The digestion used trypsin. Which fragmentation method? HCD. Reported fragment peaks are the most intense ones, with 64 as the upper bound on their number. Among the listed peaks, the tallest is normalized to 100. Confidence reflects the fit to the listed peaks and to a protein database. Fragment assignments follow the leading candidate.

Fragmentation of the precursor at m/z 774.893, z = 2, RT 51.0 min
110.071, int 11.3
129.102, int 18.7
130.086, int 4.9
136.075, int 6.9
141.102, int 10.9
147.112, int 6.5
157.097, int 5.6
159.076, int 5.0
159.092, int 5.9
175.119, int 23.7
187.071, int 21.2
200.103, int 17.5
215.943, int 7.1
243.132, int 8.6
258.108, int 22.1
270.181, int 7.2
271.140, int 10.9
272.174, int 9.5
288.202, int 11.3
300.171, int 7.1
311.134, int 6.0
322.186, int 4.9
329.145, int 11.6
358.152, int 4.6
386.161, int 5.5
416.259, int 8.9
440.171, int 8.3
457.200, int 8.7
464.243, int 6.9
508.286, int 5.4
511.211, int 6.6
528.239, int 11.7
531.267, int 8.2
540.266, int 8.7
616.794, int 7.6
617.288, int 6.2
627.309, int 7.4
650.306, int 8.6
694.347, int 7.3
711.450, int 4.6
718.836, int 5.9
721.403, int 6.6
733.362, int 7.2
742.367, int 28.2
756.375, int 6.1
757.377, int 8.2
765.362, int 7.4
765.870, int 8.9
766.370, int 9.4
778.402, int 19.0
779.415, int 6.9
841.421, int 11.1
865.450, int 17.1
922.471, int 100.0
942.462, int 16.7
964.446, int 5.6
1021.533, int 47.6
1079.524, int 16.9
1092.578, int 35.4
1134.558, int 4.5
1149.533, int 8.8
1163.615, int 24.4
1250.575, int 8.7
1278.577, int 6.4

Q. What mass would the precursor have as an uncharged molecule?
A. Applying (m/z − 1.00728) × 2 yields 1547.771 Da.

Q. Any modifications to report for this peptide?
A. Negative.

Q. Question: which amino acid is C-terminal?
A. That is arginine (R).

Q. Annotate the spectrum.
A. 159.08: a(2); 175.12: y(1); 187.07: b(2); 200.10: int. AQ; 258.11: b(3); 271.14: int. AQA; 311.13: int. EAQ-H2O; 322.19: y(2); 329.15: int. EAQ; 386.16: b(4); 457.20: b(5); 508.29: y(4); 511.21: b(6)-NH3; 528.24: b(6); 627.31: b(7); 721.40: y(7); 766.37: parent-NH3²⁺; 865.45: y(9); 922.47: y(10); 1021.53: y(11); 1092.58: y(12); 1163.62: y(13)

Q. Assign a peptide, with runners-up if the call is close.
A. GEAQAAVGSGGGVSVFR - 0.99
Likely interfering peptide: GVLEQGWQADSTTR (2+), giving 157.10: b(2); 270.18: b(3); 464.24: y(4); 650.31: y(6); 964.45: y(8); 1149.53: y(10)